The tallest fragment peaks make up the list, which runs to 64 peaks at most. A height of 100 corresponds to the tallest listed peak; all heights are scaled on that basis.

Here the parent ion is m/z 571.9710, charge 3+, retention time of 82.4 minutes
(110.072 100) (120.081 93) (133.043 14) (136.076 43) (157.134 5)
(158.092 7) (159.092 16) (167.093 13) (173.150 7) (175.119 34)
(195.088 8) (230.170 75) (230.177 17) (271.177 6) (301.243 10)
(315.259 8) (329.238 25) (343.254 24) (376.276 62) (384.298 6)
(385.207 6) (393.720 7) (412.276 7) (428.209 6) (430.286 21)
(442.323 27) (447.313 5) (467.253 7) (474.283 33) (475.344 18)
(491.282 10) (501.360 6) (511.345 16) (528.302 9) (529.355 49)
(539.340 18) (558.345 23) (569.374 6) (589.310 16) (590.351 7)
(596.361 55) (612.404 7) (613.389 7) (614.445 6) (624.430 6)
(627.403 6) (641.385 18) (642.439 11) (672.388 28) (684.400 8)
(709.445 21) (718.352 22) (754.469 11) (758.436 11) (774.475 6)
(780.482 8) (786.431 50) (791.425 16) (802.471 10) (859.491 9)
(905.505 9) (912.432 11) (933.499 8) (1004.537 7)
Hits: {"(+229.16)-VLSLC(+57.02)GHEDWIR": "99%"}
Modifications: a TMT 6/10/11-plex tag on the N-terminus and carbamidomethylation on C5
Chemical formula: C73[13C]4H121N20[15N]O21S
Theoretical neutral mass: 1712.8871 Da
Precursor error: +2.4 ppm
Share of listed intensity explained: 43%
Bond coverage: 10 of 11
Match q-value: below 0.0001
Source protein: Elongator complex protein 2 (ELP2, Q6IA86)
Residues: 200-211
Assigned peaks:
(110.072 100)(imm H) (120.081 93)(none) (133.043 14)(imm C(cam)) (136.076 43)(none) (157.134 5)(none)
(158.092 7)(y1-NH3) (159.092 16)(imm W) (167.093 13)(none) (173.150 7)(none) (175.119 34)(y1)
(195.088 8)(none) (230.170 75)(cleaved tag) (230.177 17)(none) (271.177 6)(y2-NH3) (301.243 10)(a1)
(315.259 8)(none) (329.238 25)(b1) (343.254 24)(none) (376.276 62)(none) (384.298 6)(none)
(385.207 6)(none) (393.720 7)(none) (412.276 7)(none) (428.209 6)(y6(2+)) (430.286 21)(none)
(442.323 27)(b2) (447.313 5)(none) (467.253 7)(none) (474.283 33)(y3) (475.344 18)(none)
(491.282 10)(none) (501.360 6)(a3) (511.345 16)(b3-H2O) (528.302 9)(none) (529.355 49)(b3)
(539.340 18)(none) (558.345 23)(none) (569.374 6)(none) (589.310 16)(y4) (590.351 7)(none)
(596.361 55)(none) (612.404 7)(none) (613.389 7)(none) (614.445 6)(a4) (624.430 6)(b4-H2O)
(627.403 6)(none) (641.385 18)(none) (642.439 11)(b4) (672.388 28)(none) (684.400 8)(none)
(709.445 21)(none) (718.352 22)(y5) (754.469 11)(none) (758.436 11)(none) (774.475 6)(a5)
(780.482 8)(none) (786.431 50)(none) (791.425 16)(none) (802.471 10)(b5) (859.491 9)(b6)
(905.505 9)(none) (912.432 11)(y7) (933.499 8)(none) (1004.537 7)(none)

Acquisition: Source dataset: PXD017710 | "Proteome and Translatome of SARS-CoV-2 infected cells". Sampled organism(s): Homo sapiens. Sample conditions: run type: fraction series; material: cells; fraction: 7. Peptides were generated by digestion with trypsin. Recorded with HCD fragmentation (instrument: Q Exactive HF).